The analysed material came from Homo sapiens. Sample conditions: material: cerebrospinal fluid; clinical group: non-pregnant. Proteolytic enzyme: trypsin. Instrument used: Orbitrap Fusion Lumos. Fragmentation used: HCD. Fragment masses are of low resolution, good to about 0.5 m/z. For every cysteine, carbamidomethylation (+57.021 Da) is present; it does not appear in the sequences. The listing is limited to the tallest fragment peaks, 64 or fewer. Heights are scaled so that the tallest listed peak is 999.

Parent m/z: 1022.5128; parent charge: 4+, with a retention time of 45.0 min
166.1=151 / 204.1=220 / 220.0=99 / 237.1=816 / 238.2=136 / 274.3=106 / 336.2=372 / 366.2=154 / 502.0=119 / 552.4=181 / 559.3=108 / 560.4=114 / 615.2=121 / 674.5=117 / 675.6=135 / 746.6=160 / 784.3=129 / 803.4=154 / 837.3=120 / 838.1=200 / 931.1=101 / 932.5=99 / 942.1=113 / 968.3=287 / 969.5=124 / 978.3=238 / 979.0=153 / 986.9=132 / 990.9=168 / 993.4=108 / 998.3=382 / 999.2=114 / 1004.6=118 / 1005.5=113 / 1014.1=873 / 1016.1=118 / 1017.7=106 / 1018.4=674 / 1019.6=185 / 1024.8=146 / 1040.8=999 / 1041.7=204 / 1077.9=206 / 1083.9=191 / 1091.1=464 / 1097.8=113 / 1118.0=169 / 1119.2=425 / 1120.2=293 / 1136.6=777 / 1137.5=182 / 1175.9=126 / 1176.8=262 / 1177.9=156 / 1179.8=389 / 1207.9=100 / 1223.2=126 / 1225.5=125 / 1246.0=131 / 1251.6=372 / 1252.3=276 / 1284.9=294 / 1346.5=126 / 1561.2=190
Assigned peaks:
237.1	b2
336.2	b3
502.0	y9++
552.4	b5 or y10++
559.3	y5
674.5	y6 or y12++
784.3	y23+++
803.4	y7
837.3	y16++
968.3	b9
969.5	b9 iso1
978.3	y19++
1018.4	parent-H2O++++
1040.8	y30+++
1083.9	y31+++
1091.1	y21++
1119.2	y22++
1136.6	y33+++
1175.9	y23++
1207.9	b23++
1225.5	y24++
1251.6	y36+++
1346.5	y26++
Top hit: VHVSEEGTEPEAMLQ(+0.98)VLGPKPALPAGTEDTAKEDAANRK - low, 45%; else VHVSEEGTEPEAMLQVLGPKPALPAGTEDTAKEDAANRK with an M+1 precursor - very low, 10%; else VHVSEEGTEPEAMLQVLGPKPALPAGTEDTAKEDAAN(+0.98)RK - very low, 10%